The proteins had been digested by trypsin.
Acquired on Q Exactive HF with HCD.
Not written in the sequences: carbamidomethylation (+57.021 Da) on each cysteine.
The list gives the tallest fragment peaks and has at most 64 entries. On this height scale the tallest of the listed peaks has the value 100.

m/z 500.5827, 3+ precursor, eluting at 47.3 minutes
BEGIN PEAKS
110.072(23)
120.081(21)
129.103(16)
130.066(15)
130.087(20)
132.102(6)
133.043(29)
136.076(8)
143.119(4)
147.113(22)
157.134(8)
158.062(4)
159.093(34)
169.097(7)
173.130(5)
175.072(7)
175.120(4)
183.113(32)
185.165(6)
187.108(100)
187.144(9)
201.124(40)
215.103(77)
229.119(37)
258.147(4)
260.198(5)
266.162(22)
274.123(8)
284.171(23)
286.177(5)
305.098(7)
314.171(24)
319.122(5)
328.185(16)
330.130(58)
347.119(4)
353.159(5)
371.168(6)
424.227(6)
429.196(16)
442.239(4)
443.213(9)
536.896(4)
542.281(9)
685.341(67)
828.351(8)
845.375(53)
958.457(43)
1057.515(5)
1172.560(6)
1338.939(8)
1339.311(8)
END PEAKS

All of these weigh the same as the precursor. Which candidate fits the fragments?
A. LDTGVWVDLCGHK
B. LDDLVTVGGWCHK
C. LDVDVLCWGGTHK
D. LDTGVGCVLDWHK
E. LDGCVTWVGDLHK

Answer: C
Matches (b and y ions) = 3 for A, 3 for B, 12 for C, 3 for D and 3 for E.

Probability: 99%
Fragment ions: 147.113 y1 +K; 284.171 y2 +H; 442.239 y4 +GT; 685.341 y6 +WG; 845.375 y7 +C; 958.457 y8 +L; 1057.515 y9 +V; 1172.560 y10 +D; 229.119 b2 +LD; 328.185 b3 +V; 443.213 b4 +D; 542.281 b5 +V; 129.103 y1-H2O; 130.087 y1-NH3; 266.162 y2-H2O; 424.227 y4-H2O; 828.351 y7-NH3; 201.124 a2; 187.108 int DV-CO; 215.103 int DV; 274.123 int LC; 314.171 int VDV; 319.122 int CW-CO; 330.130 int DVD; 347.119 int CW; 353.159 int GGTH; 429.196 int DVDV; 110.072 imm H; 133.043 imm C(cam); 159.093 imm W